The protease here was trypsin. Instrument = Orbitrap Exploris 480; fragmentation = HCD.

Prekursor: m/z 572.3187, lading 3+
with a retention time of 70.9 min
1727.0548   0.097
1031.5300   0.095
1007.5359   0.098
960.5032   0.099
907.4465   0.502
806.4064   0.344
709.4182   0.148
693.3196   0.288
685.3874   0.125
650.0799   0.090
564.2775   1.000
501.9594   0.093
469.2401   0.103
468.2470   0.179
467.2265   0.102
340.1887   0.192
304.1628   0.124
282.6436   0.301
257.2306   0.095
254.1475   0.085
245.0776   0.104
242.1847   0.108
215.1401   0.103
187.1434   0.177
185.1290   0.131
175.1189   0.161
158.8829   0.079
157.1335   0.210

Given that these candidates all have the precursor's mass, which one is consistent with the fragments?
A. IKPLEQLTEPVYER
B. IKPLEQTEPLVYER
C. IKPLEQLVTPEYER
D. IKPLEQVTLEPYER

Select D (IKPLEQVTLEPYER).

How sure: 99%
Peak assignments: 175.1189 is y1; 187.1434 is internal TL-CO; 215.1401 is internal TL; 242.1847 is b2; 282.6436 is y4^2; 304.1628 is y2; 340.1887 is internal PLE; 467.2265 is y3; 468.2470 is internal PLEQ; 564.2775 is y4; 693.3196 is y5; 709.4182 is b6; 806.4064 is y6; 907.4465 is y7